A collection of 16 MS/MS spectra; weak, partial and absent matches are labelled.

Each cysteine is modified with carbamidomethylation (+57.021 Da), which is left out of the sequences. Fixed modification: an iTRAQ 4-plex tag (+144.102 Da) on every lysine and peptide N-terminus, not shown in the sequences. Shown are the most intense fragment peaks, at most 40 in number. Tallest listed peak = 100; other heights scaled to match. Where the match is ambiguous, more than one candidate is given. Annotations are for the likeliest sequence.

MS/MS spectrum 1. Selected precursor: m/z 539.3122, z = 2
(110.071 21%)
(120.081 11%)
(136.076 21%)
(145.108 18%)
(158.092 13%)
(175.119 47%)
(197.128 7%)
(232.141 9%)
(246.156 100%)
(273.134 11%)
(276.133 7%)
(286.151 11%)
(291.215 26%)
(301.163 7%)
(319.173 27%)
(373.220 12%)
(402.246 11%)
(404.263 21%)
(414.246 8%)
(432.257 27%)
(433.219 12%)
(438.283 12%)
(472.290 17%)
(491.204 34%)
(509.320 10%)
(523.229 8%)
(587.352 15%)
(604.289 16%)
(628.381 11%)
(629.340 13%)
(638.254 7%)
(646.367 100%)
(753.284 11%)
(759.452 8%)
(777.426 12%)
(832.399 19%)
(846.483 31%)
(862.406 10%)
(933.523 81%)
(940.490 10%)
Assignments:
- 175.119: y1+
- 646.367: y5+
- 759.452: y6+
- 846.483: y7+
- 232.141: b1+
- 319.173: b2+
- 432.257: b3+
- 628.381: b5+
- 158.092: y1-NH3+
- 286.151: y2-NH3+
- 433.219: y3-NH3+
- 629.340: y5-NH3+
- 301.163: b2-H2O+
- 414.246: b3-H2O+
- 404.263: a3+
- 197.128: int PV
- 276.133: int FQ
- 120.081: F immonium
- 145.108: cleaved tag
Top hit: SSIPVFQR
Probability: 99%

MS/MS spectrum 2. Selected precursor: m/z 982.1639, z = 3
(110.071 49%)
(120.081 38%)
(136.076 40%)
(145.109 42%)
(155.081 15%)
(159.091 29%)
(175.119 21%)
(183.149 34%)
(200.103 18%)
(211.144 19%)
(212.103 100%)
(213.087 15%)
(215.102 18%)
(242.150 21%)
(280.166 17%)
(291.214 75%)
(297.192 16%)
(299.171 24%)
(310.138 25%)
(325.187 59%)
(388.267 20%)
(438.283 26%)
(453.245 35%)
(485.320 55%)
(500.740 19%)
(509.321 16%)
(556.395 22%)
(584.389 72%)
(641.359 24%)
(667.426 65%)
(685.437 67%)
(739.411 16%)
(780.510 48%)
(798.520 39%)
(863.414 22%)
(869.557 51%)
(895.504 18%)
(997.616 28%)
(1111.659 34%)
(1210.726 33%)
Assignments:
- 291.214: y1+
- 438.283: y2+
- 509.321: y3+
- 739.411: y5+
- 895.504: y7+
- 863.414: b6+
- 500.740: b7++
- 310.138: int PPD
- 110.071: H immonium
- 120.081: F immonium
- 159.091: W immonium
- 145.109: cleaved tag
Top hit: ASSWWTHVEMGPPDPILGVTEAFK selected as M+1
Probability: 70%
Alternatives: another sequence or form (30%)

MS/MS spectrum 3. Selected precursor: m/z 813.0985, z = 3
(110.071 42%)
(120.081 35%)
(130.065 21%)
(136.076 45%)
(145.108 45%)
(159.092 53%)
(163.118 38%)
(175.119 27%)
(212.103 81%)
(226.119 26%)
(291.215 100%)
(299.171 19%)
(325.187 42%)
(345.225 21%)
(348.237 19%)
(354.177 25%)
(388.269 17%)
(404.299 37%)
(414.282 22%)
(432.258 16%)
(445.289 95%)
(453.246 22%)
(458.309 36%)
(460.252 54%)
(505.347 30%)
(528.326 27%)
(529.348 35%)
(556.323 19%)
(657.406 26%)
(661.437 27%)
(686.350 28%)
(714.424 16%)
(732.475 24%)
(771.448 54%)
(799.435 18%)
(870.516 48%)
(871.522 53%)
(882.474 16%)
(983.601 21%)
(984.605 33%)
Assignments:
- 291.215: y1+
- 348.237: y2+
- 445.289: y3+
- 460.252: b3+
- 686.350: b5+
- 799.435: b6+
- 556.323: y4-NH3+
- 882.474: b7-H2O+
- 432.258: a3+
- 354.177: int PQQ
- 120.081: F immonium
- 136.076: Y immonium
- 145.108: cleaved tag
Top hit: DSLPELTPQQYFSTLQPGK
Probability: 90%

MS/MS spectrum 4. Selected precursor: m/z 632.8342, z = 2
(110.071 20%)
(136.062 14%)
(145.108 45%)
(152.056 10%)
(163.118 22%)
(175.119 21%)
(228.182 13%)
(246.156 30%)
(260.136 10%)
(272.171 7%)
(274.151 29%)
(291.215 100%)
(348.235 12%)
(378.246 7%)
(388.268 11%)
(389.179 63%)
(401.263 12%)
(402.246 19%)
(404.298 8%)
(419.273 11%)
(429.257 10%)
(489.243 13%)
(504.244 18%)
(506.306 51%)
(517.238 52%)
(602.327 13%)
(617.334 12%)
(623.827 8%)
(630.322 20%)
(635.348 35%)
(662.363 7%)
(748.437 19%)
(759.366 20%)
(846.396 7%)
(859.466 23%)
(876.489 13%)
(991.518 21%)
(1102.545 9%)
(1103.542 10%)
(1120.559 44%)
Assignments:
- 291.215: y1+
- 419.273: y2+
- 506.306: y3+
- 635.348: y4+
- 748.437: y5+
- 876.489: y6+
- 991.518: y7+
- 274.151: b1+
- 389.179: b2+
- 517.238: b3+
- 630.322: b4+
- 759.366: b5+
- 846.396: b6+
- 401.263: y2-H2O+
- 402.246: y2-NH3+
- 617.334: y4-H2O+
- 859.466: y6-NH3+
- 246.156: a1+
- 489.243: a3+
- 602.327: a4+
- 623.827: prec-H2O++
- 145.108: cleaved tag
Top hit: EN[Deamidated]QLESQK
Probability: 99%

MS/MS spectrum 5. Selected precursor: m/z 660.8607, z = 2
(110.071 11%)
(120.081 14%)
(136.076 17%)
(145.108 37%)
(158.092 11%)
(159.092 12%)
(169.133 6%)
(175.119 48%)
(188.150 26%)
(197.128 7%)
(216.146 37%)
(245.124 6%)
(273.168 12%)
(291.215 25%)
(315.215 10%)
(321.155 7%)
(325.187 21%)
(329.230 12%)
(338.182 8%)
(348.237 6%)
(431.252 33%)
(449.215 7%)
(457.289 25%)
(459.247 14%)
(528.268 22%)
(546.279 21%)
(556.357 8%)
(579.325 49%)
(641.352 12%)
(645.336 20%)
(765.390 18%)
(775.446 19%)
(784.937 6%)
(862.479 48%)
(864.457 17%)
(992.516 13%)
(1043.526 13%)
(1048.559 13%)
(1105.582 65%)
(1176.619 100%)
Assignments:
- 175.119: y1+
- 338.182: y2+
- 775.446: y6+
- 862.479: y7+
- 1048.559: y8+
- 1105.582: y9+
- 216.146: b1+
- 273.168: b2+
- 459.247: b3+
- 546.279: b4+
- 158.092: y1-NH3+
- 321.155: y2-NH3+
- 449.215: y3-NH3+
- 645.336: y5-NH3+
- 528.268: b4-H2O+
- 641.352: b5-H2O+
- 188.150: a1+
- 431.252: a3+
- 169.133: int PV-CO
- 197.128: int PV
- 325.187: int PVQ
- 136.076: Y immonium
- 159.092: W immonium
- 145.108: cleaved tag
Top hit: AGWSLPVQYR
Probability: 99%

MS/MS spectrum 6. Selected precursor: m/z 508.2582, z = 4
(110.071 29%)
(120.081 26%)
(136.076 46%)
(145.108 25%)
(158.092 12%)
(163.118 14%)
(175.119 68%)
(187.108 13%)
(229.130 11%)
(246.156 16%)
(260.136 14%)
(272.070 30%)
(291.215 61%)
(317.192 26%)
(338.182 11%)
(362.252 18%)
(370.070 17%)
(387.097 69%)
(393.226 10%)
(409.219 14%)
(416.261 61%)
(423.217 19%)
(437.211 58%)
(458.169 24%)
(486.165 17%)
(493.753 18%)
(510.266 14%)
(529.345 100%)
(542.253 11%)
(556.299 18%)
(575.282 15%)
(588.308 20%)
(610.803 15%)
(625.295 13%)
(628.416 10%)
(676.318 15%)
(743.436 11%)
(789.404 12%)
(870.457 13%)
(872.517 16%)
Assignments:
- 175.119: y1+
- 338.182: y2+
- 409.219: y3+
- 510.266: y4+
- 625.295: y5+
- 542.253: b3+
- 437.211: b6++
- 493.753: b7++
- 575.282: b8++
- 610.803: b9++
- 158.092: y1-NH3+
- 110.071: H immonium
- 136.076: Y immonium
- 145.108: cleaved tag
Top hit: HEMPPHIYAIADTAYR selected as M+1
Probability: 99%

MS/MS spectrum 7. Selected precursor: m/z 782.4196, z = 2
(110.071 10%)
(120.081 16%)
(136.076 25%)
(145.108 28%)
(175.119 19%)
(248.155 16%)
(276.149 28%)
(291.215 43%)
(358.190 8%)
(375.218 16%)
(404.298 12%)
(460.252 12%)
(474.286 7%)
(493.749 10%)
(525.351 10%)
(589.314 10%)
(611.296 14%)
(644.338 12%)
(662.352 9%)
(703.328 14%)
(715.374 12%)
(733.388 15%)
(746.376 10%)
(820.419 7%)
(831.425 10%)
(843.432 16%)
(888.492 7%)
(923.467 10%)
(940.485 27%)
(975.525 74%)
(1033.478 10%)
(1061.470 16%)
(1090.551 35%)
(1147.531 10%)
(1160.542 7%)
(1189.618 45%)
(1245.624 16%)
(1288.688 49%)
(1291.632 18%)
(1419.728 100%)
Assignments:
- 291.215: y1+
- 404.298: y2+
- 888.492: y6+
- 975.525: y7+
- 1090.551: y8+
- 1189.618: y9+
- 1288.688: y10+
- 276.149: b1+
- 375.218: b2+
- 474.286: b3+
- 589.314: b4+
- 1061.470: b8+
- 1160.542: b9+
- 248.155: a1+
- 1033.478: a8+
- 136.076: Y immonium
- 145.108: cleaved tag
Top hit: MVVDSAYEVIK + a sodium ion in place of a proton (+21.982 Da) (site open)
Probability: 90%

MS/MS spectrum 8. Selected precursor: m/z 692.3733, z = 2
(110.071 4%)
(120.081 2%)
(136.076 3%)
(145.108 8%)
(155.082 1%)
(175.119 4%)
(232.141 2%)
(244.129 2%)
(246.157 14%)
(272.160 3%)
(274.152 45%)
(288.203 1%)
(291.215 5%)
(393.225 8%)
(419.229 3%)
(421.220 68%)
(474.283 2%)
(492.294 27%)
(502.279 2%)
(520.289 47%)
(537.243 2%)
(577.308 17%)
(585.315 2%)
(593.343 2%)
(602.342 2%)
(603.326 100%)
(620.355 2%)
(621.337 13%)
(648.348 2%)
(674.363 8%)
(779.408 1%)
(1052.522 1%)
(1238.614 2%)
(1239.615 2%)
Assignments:
- 175.119: y1+
- 288.203: y2+
- 779.408: y7+
- 1052.522: y9+
- 232.141: b1+
- 136.076: Y immonium
- 145.108: cleaved tag
Top hit: SVCIYGAAELR selected as M+1
Probability: 55%
Alternatives: TFGQFLEELR (10%); another sequence or form (35%)
Different peptides fit this precursor.

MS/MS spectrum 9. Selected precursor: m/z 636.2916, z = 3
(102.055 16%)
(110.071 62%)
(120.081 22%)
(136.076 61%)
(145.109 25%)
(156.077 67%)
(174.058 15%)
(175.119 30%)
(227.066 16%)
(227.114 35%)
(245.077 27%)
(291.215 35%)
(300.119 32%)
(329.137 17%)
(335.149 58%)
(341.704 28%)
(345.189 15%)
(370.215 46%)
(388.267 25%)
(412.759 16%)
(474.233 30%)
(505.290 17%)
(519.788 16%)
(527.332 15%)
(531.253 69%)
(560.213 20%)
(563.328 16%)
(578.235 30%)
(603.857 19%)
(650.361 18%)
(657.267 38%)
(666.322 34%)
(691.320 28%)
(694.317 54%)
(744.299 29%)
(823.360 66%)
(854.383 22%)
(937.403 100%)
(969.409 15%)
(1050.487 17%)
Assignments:
- 156.077: y1+
- 227.114: y2+
- 560.213: y5+
- 657.267: y6+
- 329.137: y6++
- 744.299: y7+
- 345.189: b2+
- 474.233: b3+
- 531.253: b4+
- 694.317: b5+
- 823.360: b6+
- 937.403: b7+
- 1050.487: b8+
- 666.322: a5+
- 300.119: int PSD
- 102.055: E immonium
- 110.071: H immonium
- 136.076: Y immonium
- 145.109: cleaved tag
Top hit: AEEGYENLLSPSDMAH
Probability: 99%

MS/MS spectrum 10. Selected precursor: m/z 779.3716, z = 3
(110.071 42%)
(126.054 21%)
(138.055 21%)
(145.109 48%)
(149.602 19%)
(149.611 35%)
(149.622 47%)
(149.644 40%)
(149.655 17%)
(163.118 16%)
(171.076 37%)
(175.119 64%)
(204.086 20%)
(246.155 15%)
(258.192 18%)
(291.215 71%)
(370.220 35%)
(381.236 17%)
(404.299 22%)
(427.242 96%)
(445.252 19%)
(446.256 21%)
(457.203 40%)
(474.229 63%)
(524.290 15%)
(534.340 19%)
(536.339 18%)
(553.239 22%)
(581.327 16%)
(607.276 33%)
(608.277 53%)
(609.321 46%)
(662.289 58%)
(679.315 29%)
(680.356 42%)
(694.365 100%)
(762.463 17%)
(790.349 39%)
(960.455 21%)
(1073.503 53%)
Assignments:
- 175.119: y1+
- 474.229: y4+
- 662.289: y6+
- 790.349: y7+
- 960.455: y9+
- 1073.503: y10+
- 370.220: b3+
- 427.242: b4+
- 524.290: b5+
- 694.365: b7+
- 457.203: y4-NH3+
- 679.315: y14-H2O++
- 171.076: int P[Oxidation]G
- 145.109: cleaved tag
Top hit: GPAGPP[Oxidation]GPP[Oxidation]GASGSP[Oxidation]GLQGMP[Oxidation]GER
Probability: 35%
Alternatives: another sequence or form (65%)

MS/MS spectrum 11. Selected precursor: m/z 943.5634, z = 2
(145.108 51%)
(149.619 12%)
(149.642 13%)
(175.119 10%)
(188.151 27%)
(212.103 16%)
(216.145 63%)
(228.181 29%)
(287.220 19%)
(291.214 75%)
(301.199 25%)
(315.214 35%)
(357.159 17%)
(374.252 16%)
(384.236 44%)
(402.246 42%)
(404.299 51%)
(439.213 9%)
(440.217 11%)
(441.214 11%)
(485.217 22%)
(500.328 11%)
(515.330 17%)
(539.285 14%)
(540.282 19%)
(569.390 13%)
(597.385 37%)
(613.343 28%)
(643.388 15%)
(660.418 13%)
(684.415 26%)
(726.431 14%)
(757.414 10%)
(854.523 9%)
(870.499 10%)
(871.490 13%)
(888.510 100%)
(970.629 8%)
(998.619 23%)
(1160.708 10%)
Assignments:
- 291.214: y1+
- 404.299: y2+
- 660.418: y4+
- 888.510: y6+
- 1160.708: y7+
- 216.145: b1+
- 315.214: b2+
- 402.246: b3+
- 613.343: b5+
- 726.431: b6+
- 998.619: b7+
- 515.330: y3-NH3+
- 643.388: y4-NH3+
- 871.490: y6-NH3+
- 384.236: b3-H2O+
- 188.151: a1+
- 287.220: a2+
- 374.252: a3+
- 970.629: a7+
- 212.103: int PN
- 357.159: int PMQ
- 485.217: int PMQQ
- 500.328: int NLK
- 597.385: int PNLK
- 145.108: cleaved tag
Top hit: AVSPNLKPMQQIK
Probability: 99%

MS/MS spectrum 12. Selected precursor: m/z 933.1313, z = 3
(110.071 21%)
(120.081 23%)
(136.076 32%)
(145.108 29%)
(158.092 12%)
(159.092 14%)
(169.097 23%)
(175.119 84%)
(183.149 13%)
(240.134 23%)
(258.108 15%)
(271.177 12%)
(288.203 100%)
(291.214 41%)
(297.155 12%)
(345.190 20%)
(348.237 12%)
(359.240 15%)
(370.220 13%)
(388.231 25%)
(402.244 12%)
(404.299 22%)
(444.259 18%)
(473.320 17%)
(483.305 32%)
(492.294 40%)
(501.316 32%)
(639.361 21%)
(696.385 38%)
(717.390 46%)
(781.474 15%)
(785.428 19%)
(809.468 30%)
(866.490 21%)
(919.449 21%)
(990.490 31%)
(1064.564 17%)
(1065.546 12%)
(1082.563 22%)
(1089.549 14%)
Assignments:
- 175.119: y1+
- 288.203: y2+
- 717.390: y7+
- 919.449: y9+
- 990.490: y10+
- 1089.549: y11+
- 492.294: b3+
- 639.361: b4+
- 696.385: b5+
- 809.468: b6+
- 866.490: b7+
- 1082.563: b9+
- 158.092: y1-NH3+
- 271.177: y2-NH3+
- 781.474: a6+
- 169.097: int PA
- 240.134: int PAA
- 258.108: int AGE
- 297.155: int PAAG
- 120.081: F immonium
- 145.108: cleaved tag
Top hit: FSLFGLGSEPAAGEAEVASDGGTVDLR selected as M+1
Probability: 90%

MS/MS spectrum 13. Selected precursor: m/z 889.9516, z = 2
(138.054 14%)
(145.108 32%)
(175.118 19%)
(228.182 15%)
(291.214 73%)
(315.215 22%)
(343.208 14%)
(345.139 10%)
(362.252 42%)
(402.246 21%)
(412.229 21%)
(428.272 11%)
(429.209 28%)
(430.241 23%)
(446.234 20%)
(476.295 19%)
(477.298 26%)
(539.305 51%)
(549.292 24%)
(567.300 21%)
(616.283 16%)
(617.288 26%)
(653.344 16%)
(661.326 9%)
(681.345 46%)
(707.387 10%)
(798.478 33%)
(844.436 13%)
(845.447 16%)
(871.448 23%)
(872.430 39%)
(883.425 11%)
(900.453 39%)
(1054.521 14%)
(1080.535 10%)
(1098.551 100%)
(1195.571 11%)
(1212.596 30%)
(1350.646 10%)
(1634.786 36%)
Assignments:
- 175.118: y1+
- 446.234: y4+
- 661.326: y6+
- 900.453: y9+
- 1098.551: y11+
- 1212.596: y12+
- 343.208: b2+
- 430.241: b3+
- 567.300: b4+
- 681.345: b5+
- 429.209: y4-NH3+
- 883.425: y9-NH3+
- 1080.535: y11-H2O+
- 1195.571: y12-NH3+
- 412.229: b3-H2O+
- 549.292: b4-H2O+
- 315.215: a2+
- 402.246: a3+
- 539.305: a4+
- 653.344: a5+
- 145.108: cleaved tag
Top hit: PTSHNPTPAASQPSSR
Probability: 99%

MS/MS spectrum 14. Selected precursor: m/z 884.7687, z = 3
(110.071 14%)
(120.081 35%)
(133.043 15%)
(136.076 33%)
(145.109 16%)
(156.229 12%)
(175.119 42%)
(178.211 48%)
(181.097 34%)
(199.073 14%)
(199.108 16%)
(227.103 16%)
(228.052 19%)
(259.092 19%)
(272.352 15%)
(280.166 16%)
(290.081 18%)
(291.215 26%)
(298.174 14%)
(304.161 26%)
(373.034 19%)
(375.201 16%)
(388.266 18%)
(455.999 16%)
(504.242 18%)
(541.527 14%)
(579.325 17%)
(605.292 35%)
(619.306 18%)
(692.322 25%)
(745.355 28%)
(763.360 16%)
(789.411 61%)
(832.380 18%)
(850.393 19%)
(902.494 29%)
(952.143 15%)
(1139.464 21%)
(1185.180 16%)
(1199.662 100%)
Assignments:
- 175.119: y1+
- 304.161: y2+
- 619.306: y5+
- 789.411: y7+
- 902.494: y8+
- 1199.662: y11+
- 375.201: b2+
- 504.242: b3+
- 605.292: b4+
- 692.322: b5+
- 763.360: b6+
- 850.393: b7+
- 1139.464: b9+
- 745.355: b6-H2O+
- 832.380: b7-H2O+
- 181.097: int PT-H2O
- 199.108: int PT
- 259.092: int EE
- 280.166: int PTV-H2O
- 290.081: int CE
- 298.174: int PTV
- 133.043: C(cam) immonium
- 145.109: cleaved tag
Top hit: ETETSASCEEALPTVLGLVSEER selected as M+1
Probability: 99%

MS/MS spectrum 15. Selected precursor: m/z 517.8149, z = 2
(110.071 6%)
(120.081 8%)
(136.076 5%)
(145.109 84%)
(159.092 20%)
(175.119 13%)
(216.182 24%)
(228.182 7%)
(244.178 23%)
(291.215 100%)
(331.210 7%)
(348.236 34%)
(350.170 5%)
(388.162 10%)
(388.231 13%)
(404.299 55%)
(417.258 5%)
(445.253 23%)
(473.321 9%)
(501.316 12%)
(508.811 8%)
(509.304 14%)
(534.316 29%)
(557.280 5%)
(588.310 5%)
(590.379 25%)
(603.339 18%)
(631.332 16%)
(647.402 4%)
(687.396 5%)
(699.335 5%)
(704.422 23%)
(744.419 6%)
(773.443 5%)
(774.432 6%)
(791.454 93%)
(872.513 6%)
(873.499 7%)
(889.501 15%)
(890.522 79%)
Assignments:
- 291.215: y1+
- 348.236: y2+
- 534.316: y3+
- 647.402: y4+
- 704.422: y5+
- 791.454: y6+
- 244.178: b1+
- 331.210: b2+
- 388.231: b3+
- 501.316: b4+
- 687.396: b5+
- 744.419: b6+
- 773.443: y6-H2O+
- 774.432: y6-NH3+
- 216.182: a1+
- 473.321: a4+
- 508.811: prec-H2O++
- 509.304: prec-NH3++
- 159.092: W immonium
- 145.109: cleaved tag
Top hit: VSGLWGK
Probability: 99%

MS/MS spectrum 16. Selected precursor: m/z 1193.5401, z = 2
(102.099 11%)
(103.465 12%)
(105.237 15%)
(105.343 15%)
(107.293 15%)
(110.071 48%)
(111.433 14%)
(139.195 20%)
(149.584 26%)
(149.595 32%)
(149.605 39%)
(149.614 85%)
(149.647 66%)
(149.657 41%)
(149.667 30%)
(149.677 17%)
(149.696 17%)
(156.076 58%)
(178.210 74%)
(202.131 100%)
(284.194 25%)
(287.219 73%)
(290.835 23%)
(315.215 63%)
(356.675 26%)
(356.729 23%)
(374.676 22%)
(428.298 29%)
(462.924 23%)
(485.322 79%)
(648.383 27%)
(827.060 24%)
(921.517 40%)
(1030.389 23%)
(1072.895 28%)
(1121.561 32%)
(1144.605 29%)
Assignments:
- 156.076: y1+
- 202.131: b1+
- 315.215: b2+
- 428.298: b3+
- 485.322: b4+
- 648.383: b5+
- 1121.561: b9+
- 287.219: a2+
- 110.071: H immonium
Top hit: GILGYTEDQVVSCDFNSNSH
Probability: 85%
Alternatives: another sequence or form (15%)

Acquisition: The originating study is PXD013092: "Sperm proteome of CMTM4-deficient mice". The sample was prepared from Mus musculus. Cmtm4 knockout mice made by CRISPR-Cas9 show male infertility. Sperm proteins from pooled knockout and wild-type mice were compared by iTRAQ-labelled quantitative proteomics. Sample conditions: material: sperm; itraq mix: Cmtm4 knockout and wild type. The digesting enzyme was trypsin. Measured on Q Exactive.